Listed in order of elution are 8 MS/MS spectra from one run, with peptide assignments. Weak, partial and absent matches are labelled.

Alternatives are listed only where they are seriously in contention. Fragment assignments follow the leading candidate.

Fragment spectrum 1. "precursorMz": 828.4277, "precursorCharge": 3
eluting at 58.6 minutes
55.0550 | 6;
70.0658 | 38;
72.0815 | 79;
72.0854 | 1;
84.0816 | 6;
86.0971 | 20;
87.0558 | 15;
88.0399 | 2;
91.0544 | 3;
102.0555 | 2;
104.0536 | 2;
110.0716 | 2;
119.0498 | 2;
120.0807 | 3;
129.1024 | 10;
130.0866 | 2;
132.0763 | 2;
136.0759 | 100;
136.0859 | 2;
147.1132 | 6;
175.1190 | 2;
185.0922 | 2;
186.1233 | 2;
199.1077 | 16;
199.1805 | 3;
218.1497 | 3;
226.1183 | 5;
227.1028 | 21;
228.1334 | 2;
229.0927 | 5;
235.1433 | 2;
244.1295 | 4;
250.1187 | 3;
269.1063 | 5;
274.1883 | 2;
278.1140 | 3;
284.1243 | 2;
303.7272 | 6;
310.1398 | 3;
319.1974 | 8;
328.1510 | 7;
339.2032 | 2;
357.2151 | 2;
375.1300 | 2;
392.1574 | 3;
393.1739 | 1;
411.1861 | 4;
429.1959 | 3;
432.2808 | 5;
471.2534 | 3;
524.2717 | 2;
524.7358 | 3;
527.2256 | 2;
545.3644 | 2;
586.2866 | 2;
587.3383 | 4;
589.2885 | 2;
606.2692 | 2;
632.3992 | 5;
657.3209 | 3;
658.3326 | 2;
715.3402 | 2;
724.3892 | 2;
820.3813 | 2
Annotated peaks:
m/z 147.11: y1 +K
m/z 218.15: y2 +A
m/z 319.20: y3 +T
m/z 432.28: y4 +I
m/z 545.36: y5 +L
m/z 632.40: y6 +S
m/z 587.34: y11^2
m/z 244.13: b2 +DK
m/z 357.22: b3 +L
m/z 471.25: b4 +N
m/z 586.29: b5 +D
m/z 657.32: b6 +A
m/z 820.38: b7 +Y
m/z 524.74: b9^2 +NN
m/z 606.27: b10^2 +Y
m/z 129.10: y1-H2O
m/z 130.09: y1-NH3
m/z 226.12: b2-H2O
m/z 227.10: b2-NH3
m/z 339.20: b3-H2O
m/z 88.04: a1
m/z 228.13: int(LN)
m/z 229.09: int(NN)
m/z 250.12: int(YN-CO)
m/z 278.11: int(YN)
m/z 310.14: int(PET-H2O)
m/z 328.15: int(PET)
m/z 392.16: int(YNN)
m/z 429.20: int(PETT)
m/z 70.07: imm P
m/z 72.08: imm V
m/z 84.08: imm K-NH3
m/z 86.10: imm L/I
m/z 87.06: imm N
m/z 102.06: imm E
m/z 136.08: imm Y
Sequence: DKLNDAYNNYVPETTISLITAK 99%
Theoretical neutral mass: 2482.2591 Da | Backbone bonds with an ion: 15 of 21 | Protein: Foldase protein PrsA (prsA, A0ABM9MS24) | Precursor neutral mass: 2482.261 Da

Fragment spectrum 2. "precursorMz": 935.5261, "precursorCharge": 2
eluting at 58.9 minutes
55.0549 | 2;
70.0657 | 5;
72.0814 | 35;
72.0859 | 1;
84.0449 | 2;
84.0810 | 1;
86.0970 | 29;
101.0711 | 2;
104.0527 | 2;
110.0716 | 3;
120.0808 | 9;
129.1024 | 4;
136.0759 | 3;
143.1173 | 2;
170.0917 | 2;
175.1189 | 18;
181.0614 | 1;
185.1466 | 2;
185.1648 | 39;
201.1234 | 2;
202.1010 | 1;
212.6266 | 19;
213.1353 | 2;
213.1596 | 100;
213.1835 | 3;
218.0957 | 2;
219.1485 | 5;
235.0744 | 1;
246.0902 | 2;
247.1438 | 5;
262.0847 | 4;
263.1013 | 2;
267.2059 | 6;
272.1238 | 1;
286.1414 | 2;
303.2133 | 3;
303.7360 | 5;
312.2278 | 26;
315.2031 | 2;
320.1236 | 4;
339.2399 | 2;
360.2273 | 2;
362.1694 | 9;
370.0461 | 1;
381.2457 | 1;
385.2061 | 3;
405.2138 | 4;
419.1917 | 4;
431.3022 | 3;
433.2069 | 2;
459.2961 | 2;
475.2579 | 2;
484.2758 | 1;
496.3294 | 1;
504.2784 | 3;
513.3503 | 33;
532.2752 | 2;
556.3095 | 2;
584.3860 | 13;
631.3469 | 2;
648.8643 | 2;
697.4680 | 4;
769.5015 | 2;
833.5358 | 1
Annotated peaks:
m/z 175.12: y1 +R
m/z 303.21: y2 +K
m/z 513.35: y4 +PL
m/z 584.39: y5 +A
m/z 697.47: y6 +L
m/z 648.86: y12^2
m/z 213.16: b2 +VL
m/z 312.23: b3 +V
m/z 459.30: b4 +F
m/z 631.35: b6 +DG
m/z 556.31: b5-H2O
m/z 185.16: a2
m/z 431.30: a4
m/z 219.15: int(VF-CO)
m/z 247.14: int(VF)
m/z 263.10: int(FD)
m/z 286.14: int(DGI)
m/z 320.12: int(FDG)
m/z 339.24: int(PLK)
m/z 360.23: int(LVF)
m/z 362.17: int(VFD)
m/z 419.19: int(VFDG)
m/z 433.21: int(FDGI)
m/z 475.26: int(LVFD)
m/z 70.07: imm P
m/z 72.08: imm V
m/z 84.04: imm E-H2O
m/z 84.08: imm K-NH3
m/z 86.10: imm L/I
m/z 120.08: imm F
Sequence: VLVFDGIDENALAPLKR 99%
Theoretical neutral mass: 1869.0360 Da | Backbone bonds with an ion: 10 of 16 | Precursor neutral mass: 1869.038 Da

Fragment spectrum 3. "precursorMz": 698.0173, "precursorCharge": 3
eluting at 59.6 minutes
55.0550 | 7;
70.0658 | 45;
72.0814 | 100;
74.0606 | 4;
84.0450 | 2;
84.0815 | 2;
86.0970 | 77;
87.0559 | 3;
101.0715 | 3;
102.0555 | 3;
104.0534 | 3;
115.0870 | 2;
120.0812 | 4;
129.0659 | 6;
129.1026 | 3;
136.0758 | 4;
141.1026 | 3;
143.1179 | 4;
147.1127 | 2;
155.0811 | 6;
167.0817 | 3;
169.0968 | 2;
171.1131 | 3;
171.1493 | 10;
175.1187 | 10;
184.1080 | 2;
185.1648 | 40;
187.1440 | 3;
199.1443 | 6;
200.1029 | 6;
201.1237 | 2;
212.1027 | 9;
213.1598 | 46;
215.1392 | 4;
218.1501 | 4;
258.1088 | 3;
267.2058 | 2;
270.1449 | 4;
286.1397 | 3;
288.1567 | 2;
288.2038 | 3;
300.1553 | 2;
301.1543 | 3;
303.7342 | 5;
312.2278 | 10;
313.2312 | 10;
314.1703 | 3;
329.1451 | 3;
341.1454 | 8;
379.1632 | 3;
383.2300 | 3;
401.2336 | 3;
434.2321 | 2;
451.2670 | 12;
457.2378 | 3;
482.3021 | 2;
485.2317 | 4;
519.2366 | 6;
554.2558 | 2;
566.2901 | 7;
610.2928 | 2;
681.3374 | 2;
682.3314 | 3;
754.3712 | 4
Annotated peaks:
m/z 175.12: y1 +R
m/z 288.20: y2 +L
m/z 451.27: y3 +Y
m/z 566.29: y4 +D
m/z 519.24: y8^2
m/z 129.07: b2 +AG
m/z 200.10: b3 +A
m/z 329.15: b4 +E
m/z 485.23: b6 +GV
m/z 434.23: y3-NH3
m/z 554.26: b7-H2O
m/z 754.37: b9-H2O
m/z 101.07: a2
m/z 457.24: a6
m/z 141.10: int(AP-CO)
m/z 143.12: int(VA-CO)
m/z 169.10: int(AP)
m/z 171.11: int(VA)
m/z 184.11: int(PN-CO)
m/z 185.16: int(LV-CO)
m/z 187.14: int(TL-CO)
m/z 201.12: int(VT)
m/z 212.10: int(PN)
m/z 213.16: int(LV)
m/z 215.14: int(TL)
m/z 258.11: int(GAE)
m/z 270.14: int(SVT-H2O)
m/z 286.14: int(EGV)
m/z 288.16: int(SVT)
m/z 341.15: int(PNE)
m/z 70.07: imm P
m/z 72.08: imm V
m/z 74.06: imm T
m/z 84.05: imm E-H2O
m/z 86.10: imm L/I
m/z 87.06: imm N
m/z 102.06: imm E
m/z 104.05: imm M
m/z 136.08: imm Y
Sequence: AGAEGVSVTLVAPNEMDYLR 90%
Theoretical neutral mass: 2091.0307 Da | Backbone bonds with an ion: 9 of 19 | Precursor neutral mass: 2091.030 Da

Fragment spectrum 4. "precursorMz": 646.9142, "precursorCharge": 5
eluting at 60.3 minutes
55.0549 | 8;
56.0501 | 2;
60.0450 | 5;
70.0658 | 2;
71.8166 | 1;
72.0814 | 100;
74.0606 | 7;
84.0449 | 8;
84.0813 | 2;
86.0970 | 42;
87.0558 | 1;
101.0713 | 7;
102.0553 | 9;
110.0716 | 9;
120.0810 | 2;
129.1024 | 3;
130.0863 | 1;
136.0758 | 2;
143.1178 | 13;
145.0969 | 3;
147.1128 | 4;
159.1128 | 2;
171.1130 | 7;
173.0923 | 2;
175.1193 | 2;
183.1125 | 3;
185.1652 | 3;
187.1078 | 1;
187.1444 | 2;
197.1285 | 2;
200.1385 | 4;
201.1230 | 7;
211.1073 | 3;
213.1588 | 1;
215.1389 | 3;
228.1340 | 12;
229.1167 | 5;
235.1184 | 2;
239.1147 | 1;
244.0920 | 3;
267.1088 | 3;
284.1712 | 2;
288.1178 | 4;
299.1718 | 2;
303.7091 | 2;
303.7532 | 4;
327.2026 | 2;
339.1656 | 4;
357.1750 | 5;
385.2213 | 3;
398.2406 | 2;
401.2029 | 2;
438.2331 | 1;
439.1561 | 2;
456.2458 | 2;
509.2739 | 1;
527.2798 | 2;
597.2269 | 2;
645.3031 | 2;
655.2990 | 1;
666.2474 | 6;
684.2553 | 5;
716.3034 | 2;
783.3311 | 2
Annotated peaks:
m/z 147.11: y1 +K
m/z 74.06: y1^2
m/z 284.17: y2 +H
m/z 385.22: y3 +T
m/z 645.30: y5 +ME
m/z 267.11: b2 +HE
m/z 439.16: b4 +GD
m/z 597.23: b6 +TG
m/z 684.26: b7 +S
m/z 783.33: b8 +V
m/z 655.30: b13^2
m/z 129.10: y1-H2O
m/z 130.09: y1-NH3
m/z 666.25: b7-H2O
m/z 239.11: a2
m/z 143.12: int(VA-CO)
m/z 145.10: int(TA-CO)
m/z 159.11: int(SV-CO)
m/z 171.11: int(VA)
m/z 173.09: int(TA)
m/z 185.17: int(VL-CO)
m/z 187.11: int(SV)
m/z 187.14: int(LT-CO)
m/z 197.13: int(LT-H2O)
m/z 200.14: int(VQ-CO)
m/z 201.12: int(VE-CO)
m/z 211.11: int(VE-H2O)
m/z 213.16: int(VL)
m/z 215.14: int(LT)
m/z 228.13: int(VQ)
m/z 229.12: int(VE)
m/z 244.09: int(NE)
m/z 288.12: int(TAD)
m/z 299.17: int(QVA)
m/z 327.20: int(VQV)
m/z 339.17: int(EVQ-H2O)
m/z 357.18: int(EVQ)
m/z 398.24: int(VQVA)
m/z 401.20: int(LTAD)
m/z 456.25: int(VEVQ)
m/z 60.05: imm S
m/z 72.08: imm V
m/z 84.04: imm E-H2O
m/z 84.08: imm K-NH3
m/z 86.10: imm L/I
m/z 87.06: imm N
m/z 101.07: imm Q
m/z 102.06: imm E
m/z 110.07: imm H
Sequence: HEGDTGSVEVQVAVLTADINELNGHMETHK 90%
Theoretical neutral mass: 3229.5310 Da | Backbone bonds with an ion: 10 of 29 | Protein: Small ribosomal subunit protein uS15 (rpsO, A0A3F3H094) | Precursor neutral mass: 3229.535 Da

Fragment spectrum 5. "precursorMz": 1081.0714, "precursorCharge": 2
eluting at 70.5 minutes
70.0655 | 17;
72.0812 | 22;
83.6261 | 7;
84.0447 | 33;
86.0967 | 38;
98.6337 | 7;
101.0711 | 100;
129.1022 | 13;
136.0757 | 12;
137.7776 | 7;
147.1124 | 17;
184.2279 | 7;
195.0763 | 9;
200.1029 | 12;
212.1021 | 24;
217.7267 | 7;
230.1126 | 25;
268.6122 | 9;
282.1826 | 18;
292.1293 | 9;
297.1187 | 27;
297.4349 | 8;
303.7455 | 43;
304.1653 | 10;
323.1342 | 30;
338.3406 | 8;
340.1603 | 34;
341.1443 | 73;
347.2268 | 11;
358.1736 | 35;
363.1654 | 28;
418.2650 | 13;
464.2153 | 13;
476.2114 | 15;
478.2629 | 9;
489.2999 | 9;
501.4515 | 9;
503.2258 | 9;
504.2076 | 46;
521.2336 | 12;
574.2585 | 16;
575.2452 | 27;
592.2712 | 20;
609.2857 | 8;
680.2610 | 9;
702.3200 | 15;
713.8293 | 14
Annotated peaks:
m/z 147.11: y1 +K
m/z 347.23: y3 +SL
m/z 418.27: y4 +A
m/z 489.30: y5 +A
m/z 230.11: b2 +QT
m/z 358.17: b3 +Q
m/z 521.23: b4 +Y
m/z 592.27: b5 +A
m/z 129.10: y1-H2O
m/z 212.10: b2-H2O
m/z 340.16: b3-H2O
m/z 341.14: b3-NH3
m/z 503.23: b4-H2O
m/z 504.21: b4-NH3
m/z 574.26: b5-H2O
m/z 575.25: b5-NH3
m/z 702.32: b6-H2O
m/z 101.07: a1
m/z 200.10: int(AQ)
m/z 282.18: int(PAI)
m/z 292.13: int(QY)
m/z 363.17: int(QYA)
m/z 464.22: int(TQYA)
m/z 70.07: imm P
m/z 72.08: imm V
m/z 84.04: imm Q-NH3
m/z 86.10: imm L/I
m/z 136.08: imm Y
Sequence: QTQYAQPAIVAMDAALAASLK 90%
Theoretical neutral mass: 2160.1249 Da | Backbone bonds with an ion: 8 of 20 | Precursor neutral mass: 2160.128 Da

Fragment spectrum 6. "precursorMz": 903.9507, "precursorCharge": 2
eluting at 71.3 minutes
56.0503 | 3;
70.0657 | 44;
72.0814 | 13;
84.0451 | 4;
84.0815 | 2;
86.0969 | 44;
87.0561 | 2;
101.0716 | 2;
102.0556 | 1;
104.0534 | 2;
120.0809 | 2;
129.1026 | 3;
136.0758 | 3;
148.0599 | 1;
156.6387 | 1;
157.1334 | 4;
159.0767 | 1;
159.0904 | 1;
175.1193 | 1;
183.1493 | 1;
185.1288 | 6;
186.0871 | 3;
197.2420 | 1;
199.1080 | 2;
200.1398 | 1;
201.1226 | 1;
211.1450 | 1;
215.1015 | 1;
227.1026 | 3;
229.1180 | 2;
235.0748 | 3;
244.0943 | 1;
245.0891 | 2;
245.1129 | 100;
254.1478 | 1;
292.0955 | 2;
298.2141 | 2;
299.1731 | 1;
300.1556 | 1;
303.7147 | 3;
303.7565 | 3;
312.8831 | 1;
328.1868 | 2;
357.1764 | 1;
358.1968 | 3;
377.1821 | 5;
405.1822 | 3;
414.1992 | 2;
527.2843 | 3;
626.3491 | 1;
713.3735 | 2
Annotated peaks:
m/z 148.06: y1 +E
m/z 245.11: y2 +P
m/z 358.20: y3 +L
m/z 235.07: b2 +SM(ox)
m/z 292.10: b3 +G
m/z 405.18: b4 +I
m/z 227.10: y2-H2O
m/z 377.18: a4
m/z 157.13: int(AI-CO)
m/z 183.15: int(LP-CO)
m/z 185.13: int(AI)
m/z 186.09: int(GQ)
m/z 201.12: int(DL-CO)
m/z 211.15: int(LP)
m/z 215.10: int(VD)
m/z 229.12: int(DL)
m/z 299.17: int(LAN)
m/z 300.16: int(DLA)
m/z 328.19: int(IVD)
m/z 414.20: int(DLAN)
m/z 70.07: imm P
m/z 72.08: imm V
m/z 84.05: imm E-H2O
m/z 86.10: imm L/I
m/z 87.06: imm N
m/z 101.07: imm Q
m/z 102.06: imm E
m/z 104.05: imm M
m/z 136.08: imm Y
Sequence: SM(ox)GIYGQAIVDLANLPE 90%
Theoretical neutral mass: 1805.8870 Da | Backbone bonds with an ion: 6 of 16 | Protein: Acetylornithine deacetylase/Succinyl-diaminopimelate desuccinylase or related deacylase (ArgE) (FTRO_0013150, A0A3F3H6M6) | Precursor neutral mass: 1805.887 Da

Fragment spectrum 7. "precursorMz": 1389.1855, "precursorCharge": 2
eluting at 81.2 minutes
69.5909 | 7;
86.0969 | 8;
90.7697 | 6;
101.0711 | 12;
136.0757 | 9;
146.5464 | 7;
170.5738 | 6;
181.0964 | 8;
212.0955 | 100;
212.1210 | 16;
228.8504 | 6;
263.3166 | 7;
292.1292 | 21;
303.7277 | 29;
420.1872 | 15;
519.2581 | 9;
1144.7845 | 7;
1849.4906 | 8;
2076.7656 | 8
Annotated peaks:
m/z 292.13: b2 +YQ
m/z 420.19: b3 +Q
m/z 519.26: b4 +V
m/z 86.10: imm L/I
m/z 101.07: imm Q
m/z 136.08: imm Y
Sequence: YQQVVNDLLEAEELLGDAEMGELAK 60%
Precursor neutral mass: 2776.356 Da

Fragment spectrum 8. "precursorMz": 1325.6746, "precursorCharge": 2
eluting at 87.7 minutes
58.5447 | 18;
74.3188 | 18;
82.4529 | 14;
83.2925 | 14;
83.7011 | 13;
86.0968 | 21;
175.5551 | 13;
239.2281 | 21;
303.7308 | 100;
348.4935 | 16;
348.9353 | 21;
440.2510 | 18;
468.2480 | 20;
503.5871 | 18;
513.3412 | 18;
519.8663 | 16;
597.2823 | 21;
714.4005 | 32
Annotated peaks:
m/z 513.34: y5
m/z 468.25: b5
m/z 597.28: b6 +E
m/z 440.25: a5
m/z 86.10: imm L/I
Sequence: (pyro)-QVSGIEDLTFLTFGEPGFDTPAVVK 60%
Precursor neutral mass: 2649.335 Da

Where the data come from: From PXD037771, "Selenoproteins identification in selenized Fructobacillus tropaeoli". The sample was prepared from Fructobacillus tropaeoli. Conditions of this sample: strain: CRL 2034; material: cell-free extract; medium: MRSf; time: 24 h growth; extract: size-exclusion chromatography selenium peak fraction, trypsin digest. Digestion was done with trypsin. Instrument: Q Exactive HF (fragmentation by HCD).